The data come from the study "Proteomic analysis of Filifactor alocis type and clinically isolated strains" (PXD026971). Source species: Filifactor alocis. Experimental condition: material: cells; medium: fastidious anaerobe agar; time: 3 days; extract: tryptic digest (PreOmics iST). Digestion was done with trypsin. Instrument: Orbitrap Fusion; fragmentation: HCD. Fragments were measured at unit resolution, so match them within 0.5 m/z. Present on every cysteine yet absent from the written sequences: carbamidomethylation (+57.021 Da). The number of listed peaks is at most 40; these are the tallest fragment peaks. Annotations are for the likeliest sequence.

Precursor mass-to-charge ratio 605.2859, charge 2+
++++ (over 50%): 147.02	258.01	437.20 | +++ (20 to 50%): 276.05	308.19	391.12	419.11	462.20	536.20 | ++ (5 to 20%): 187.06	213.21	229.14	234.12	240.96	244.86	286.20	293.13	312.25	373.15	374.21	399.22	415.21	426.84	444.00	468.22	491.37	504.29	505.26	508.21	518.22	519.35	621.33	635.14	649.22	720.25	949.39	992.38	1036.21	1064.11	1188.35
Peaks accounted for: 147.02 (y(1)), 258.01 (y(2)-H2O), 276.05 (y(2)), 308.19 (b(3)), 373.15 (y(3)-H2O), 391.12 (y(3)), 419.11 (b(4)-H2O), 437.20 (b(4)), 462.20 (y(4)), 508.21 (a(5)), 518.22 (b(5)-H2O), 536.20 (b(5)), 621.33 (a(6)), 649.22 (b(6))
Call: SGYEVIVADEQ [firm]
Chemical formula: C52H80N12O21
Theoretical neutral mass: 1208.5561 Da
Precursor error: +0.9 ppm
Intensity explained: 55%
Bonds covered: 8 of 10
Source protein: Histidine--tRNA ligase (hisS, D6GQL0)
Precursor neutral mass: 1208.557 Da
Residues the ladder does not order: S1-Y3